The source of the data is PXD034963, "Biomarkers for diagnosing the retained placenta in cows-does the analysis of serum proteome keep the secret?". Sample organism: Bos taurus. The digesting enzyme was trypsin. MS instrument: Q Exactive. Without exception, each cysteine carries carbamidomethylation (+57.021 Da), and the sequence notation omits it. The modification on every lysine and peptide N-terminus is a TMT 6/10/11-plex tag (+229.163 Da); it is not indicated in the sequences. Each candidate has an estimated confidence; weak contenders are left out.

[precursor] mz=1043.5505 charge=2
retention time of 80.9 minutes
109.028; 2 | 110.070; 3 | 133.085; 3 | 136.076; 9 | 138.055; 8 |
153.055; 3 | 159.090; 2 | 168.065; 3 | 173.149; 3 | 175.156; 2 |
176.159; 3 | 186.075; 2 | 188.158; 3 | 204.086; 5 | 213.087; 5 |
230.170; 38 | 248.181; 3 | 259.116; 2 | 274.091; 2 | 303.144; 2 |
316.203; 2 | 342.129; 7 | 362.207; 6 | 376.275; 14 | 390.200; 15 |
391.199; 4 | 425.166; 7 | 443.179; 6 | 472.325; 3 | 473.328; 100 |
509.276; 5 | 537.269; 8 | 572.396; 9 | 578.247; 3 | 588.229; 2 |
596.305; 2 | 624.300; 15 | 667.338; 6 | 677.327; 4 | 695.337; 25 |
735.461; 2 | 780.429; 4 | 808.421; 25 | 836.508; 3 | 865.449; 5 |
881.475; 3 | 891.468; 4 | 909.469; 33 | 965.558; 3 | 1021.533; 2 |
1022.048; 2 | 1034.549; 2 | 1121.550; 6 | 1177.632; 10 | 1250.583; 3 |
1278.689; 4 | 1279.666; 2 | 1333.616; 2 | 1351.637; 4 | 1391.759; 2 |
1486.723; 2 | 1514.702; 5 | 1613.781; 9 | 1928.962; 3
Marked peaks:
y1 +K 376.275
y2 +P 473.328
y3 +V 572.396
y4 +Y 735.461
y5 +T 836.508
y6 +E 965.558
y8 +PD 1177.632
y10 +LT 1391.759
b1 +C 390.200
b2 +F 537.269
b3 +S 624.300
b4 +A 695.337
b5 +L 808.421
b6 +T 909.469
b8 +PD 1121.550
b9 +E 1250.583
b10 +T 1351.637
b11 +Y 1514.702
b12 +V 1613.781
b4-18 677.327
a1 362.207
a2 509.276
a3 596.305
a5 780.429
a6 881.475
precursor-18(2+) 1034.549
internal-PD 213.087
internal-PDE 342.129
internal-TPDE 443.179
Imm-Y 136.076
intact tag 230.170
Match: CFSALTPDETYVPK
Confidence in the match: 0.99
Also possible: nothing close
Chemical formula: C89[13C]8H150N18[15N]2O28S
Backbone bonds with an ion: 12 of 13
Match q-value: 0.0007
Protein's organism: Bos taurus
Observed mass: 2085.086 Da
Specificity: one end was not made by the enzyme
Residues whose order the peaks leave open: P7-D8